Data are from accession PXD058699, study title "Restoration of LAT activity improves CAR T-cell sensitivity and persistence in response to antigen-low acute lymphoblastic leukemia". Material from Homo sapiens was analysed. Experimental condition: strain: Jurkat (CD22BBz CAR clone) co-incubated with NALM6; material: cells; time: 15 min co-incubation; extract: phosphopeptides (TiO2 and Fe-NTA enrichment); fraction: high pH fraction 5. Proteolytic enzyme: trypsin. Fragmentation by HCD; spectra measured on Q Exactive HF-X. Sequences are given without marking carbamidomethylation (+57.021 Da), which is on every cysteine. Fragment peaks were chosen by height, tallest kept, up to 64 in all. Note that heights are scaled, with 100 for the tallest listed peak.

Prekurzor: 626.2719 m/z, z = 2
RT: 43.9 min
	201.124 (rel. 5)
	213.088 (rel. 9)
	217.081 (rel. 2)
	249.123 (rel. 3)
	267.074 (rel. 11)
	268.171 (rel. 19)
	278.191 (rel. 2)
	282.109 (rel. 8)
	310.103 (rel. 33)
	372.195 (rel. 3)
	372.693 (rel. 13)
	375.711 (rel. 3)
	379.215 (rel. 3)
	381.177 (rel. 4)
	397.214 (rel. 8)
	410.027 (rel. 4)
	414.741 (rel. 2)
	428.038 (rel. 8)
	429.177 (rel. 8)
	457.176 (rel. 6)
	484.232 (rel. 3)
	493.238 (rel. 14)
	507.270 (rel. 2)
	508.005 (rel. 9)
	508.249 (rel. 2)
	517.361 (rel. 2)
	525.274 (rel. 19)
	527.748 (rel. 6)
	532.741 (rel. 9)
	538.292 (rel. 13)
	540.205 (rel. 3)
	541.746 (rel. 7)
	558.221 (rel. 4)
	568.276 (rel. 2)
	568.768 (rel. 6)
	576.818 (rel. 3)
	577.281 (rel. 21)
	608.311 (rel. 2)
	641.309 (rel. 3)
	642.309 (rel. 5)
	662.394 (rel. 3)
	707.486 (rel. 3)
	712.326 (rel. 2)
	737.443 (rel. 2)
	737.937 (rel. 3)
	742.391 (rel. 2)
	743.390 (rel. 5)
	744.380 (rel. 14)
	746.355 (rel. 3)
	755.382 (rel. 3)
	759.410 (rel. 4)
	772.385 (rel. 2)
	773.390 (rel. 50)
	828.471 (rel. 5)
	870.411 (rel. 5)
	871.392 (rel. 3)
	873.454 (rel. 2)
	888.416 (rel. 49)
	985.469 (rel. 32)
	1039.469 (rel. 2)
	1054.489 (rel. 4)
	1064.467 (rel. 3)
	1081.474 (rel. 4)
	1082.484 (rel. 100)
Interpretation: VS[+79.9663]PDFTQESR[+6.0201]
Estimated confidence: 99%
Formula: C43[13C]6H77N14O22P
Calculated monoisotopic mass: 1250.5276 Da
Precursor mass error: +1.3 ppm
Intensity explained: 45%
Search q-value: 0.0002
Protein match: Methylcytosine dioxygenase TET2 (TET2, Q6N021)
Location: 74-83
Taxon: Homo sapiens
Measured neutral mass: 1250.529 Da
Residues the ladder does not order: V1-S2, F5-T6, S9-R10
Fragment ions:
| m/z | ion |
|---|---|
| 773.390 | y6 |
| 888.416 | y7 |
| 985.469 | y8 |
| 577.281 | precursor-98^2+ |
| 525.274 | y4 |
| 268.171 | y2 |
| 493.238 | y8^2+ |
| 267.074 | b2 |
| 213.088 | internal PD |
| 397.214 | y3 |
| 527.748 | y9-98^2+ |
| 870.411 | y7-18 |
| 1054.489 | y9-98 |
| 381.177 | b4-98 |
| 249.123 | internal FT |
| 484.232 | y8-18^2+ |
| 755.382 | y6-18 |
| 871.392 | y7-17 |
| 217.081 | internal ES |
| 508.249 | y4-17 |
| 608.311 | y5-18 |